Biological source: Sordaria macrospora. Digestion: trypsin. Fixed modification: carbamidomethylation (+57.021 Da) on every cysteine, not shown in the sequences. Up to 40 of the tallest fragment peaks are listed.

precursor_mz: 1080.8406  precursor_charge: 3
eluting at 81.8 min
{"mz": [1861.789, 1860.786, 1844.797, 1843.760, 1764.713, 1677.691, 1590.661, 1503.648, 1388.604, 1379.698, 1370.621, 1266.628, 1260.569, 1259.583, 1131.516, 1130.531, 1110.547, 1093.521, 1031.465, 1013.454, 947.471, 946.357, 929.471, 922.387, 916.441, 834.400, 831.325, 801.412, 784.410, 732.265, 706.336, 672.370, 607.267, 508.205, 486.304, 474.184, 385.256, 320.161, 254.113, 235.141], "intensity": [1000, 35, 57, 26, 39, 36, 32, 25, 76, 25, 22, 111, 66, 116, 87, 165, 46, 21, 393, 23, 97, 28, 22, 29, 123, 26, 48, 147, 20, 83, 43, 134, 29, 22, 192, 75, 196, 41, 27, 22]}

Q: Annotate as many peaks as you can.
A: y3 = 385.256, y4 = 486.304, y6 = 672.370, y7 = 801.412, y8 = 916.441, y9 = 1031.465, y10 = 1130.531, y11 = 1259.583, y12 = 1388.604, y13 = 1503.648, y14 = 1590.661, y15 = 1677.691, y16 = 1764.713, y17 = 1861.789, b5 = 508.205, b6 = 607.267, b7 = 706.336, b8 = 834.400, b9 = 947.471, b10 = 1110.547, b12 = 1266.628, b13 = 1379.698, y4-NH3 2+ = 235.141, y9-H2O = 1013.454, y12-H2O = 1370.621, y17-H2O = 1843.760, y17-NH3 = 1844.797, y17-H2O 2+ = 922.387, b9-H2O = 929.471, b10-NH3 = 1093.521, int. YVG = 320.161, int. PSSSD = 474.184

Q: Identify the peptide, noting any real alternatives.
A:
  YAGSEVVQLYVGIPSSSDEEVDDEGETPIR	very high, 99%

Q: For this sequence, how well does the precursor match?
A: The calculated m/z equals 1080.8404; accordingly, the error equals +0.2 ppm.

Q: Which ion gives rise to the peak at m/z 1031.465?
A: The m/z 1031.465 peak is y9, meaning the last 9 residues (DDEGETPIR), charge 1+.